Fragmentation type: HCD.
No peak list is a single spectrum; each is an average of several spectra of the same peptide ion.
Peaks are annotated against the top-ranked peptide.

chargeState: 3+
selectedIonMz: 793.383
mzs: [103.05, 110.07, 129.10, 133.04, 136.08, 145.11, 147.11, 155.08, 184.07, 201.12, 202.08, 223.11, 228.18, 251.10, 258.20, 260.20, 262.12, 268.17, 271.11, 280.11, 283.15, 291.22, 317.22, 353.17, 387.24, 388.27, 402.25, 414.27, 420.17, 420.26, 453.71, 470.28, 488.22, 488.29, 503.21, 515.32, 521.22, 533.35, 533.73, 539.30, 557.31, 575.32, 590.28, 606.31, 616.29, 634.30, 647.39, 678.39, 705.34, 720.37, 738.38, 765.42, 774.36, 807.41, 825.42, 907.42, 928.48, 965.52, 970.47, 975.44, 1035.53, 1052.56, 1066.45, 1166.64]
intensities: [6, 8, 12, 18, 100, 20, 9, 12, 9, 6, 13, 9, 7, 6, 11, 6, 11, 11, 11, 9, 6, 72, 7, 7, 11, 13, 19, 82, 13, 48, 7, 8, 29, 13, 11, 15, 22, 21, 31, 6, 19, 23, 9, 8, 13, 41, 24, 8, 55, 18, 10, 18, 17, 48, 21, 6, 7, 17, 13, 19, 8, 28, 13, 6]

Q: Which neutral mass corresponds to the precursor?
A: Using (m/z − 1.00728) × 3, the mass is 2377.127 Da.

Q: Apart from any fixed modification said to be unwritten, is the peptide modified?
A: Yes, specifically an iTRAQ 4-plex tag on the N-terminus, carbamidomethylation on C1, carbamidomethylation on C8 and an iTRAQ 4-plex tag on K18.

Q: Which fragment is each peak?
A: y1 = 291.22 | b5 = 705.34 | y2 = 420.26 | b4 = 634.30 | y8 = 1052.56 | y4 = 647.39 | b3 = 521.22 | y3 = 533.35 | tag ion = 145.11 | y2-H2O = 402.25 | C(cam) immonium = 133.04 | y7 = 965.52 | b6-H2O = 774.36 | b2 = 420.17 | b4-H2O = 616.29 | b8 = 1066.45 | b3-H2O = 503.21 | a4 = 606.31 | y8-NH3 = 1035.53

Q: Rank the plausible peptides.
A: [+144.1021]-C[+57.0215]DTLASNC[+57.0215]FLSGNFNIEK[+144.1021]
How sure: 99%
Competing matches: none found

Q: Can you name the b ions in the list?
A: b2, b3, b4, b5 and b8.

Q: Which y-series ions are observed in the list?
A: y1, y2, y3, y4, y7 and y8.

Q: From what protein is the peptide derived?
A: Serine-repeat antigen protein 5 (SERA5, Q9TY95), residues 338 to 355.

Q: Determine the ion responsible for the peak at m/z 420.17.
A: The ion at m/z 420.17 is b2, corresponding to the first 2 residues (CD), charge 1+.